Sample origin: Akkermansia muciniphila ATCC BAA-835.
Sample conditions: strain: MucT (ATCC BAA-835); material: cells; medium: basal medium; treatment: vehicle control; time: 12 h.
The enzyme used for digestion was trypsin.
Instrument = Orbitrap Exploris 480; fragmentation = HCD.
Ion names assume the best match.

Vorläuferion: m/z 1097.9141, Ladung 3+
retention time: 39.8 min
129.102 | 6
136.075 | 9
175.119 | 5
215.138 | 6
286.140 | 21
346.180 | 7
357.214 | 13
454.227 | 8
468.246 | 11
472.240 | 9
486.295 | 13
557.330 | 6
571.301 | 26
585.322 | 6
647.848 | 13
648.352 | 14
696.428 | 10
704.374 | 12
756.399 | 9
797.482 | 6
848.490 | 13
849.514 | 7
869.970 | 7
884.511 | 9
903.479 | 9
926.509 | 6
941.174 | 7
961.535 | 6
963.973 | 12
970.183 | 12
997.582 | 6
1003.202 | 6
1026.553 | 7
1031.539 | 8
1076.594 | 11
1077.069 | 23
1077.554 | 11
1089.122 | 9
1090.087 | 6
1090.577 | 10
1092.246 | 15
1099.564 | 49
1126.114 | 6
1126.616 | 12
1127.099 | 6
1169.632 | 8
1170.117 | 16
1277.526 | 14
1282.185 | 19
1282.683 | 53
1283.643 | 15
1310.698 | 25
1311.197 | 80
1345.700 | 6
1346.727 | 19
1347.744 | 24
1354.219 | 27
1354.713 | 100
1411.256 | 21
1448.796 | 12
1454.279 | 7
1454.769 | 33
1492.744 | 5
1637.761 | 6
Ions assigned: {"1354.713": "b27^2", "1282.683": "y23^2 13C", "1354.219": "y25^2", "1310.698": "y24^2", "286.140": "b3", "1282.185": "y23^2", "1092.246": "precursor-NH3^3", "648.352": "y11^2 13C", "357.214": "int EKV", "647.848": "y11^2", "1126.616": "y20^2 13C", "1076.594": "y19^2", "472.240": "b5", "756.399": "y6", "136.075": "imm Y", "1169.632": "y21^2", "454.227": "b5-H2O", "1454.279": "y27^2", "1126.114": "y20^2", "961.535": "y17^2", "557.330": "a6", "1345.700": "b27-H2O^2", "585.322": "b6", "175.119": "y1"}
Sequence: LGDVSLSGPQSVTEALSEKVPGDRITAVFYR (confidence 90%)
Mass error: +1.8 ppm
Share of listed intensity explained: 42%
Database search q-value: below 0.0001
Taxon: Akkermansia muciniphila
Neutral mass: 3290.720 Da
Residues whose order the peaks leave open: L1-D3, P9-Q10, T13-E14, A15-V20, P21-I25, T26-A27, V28-Y30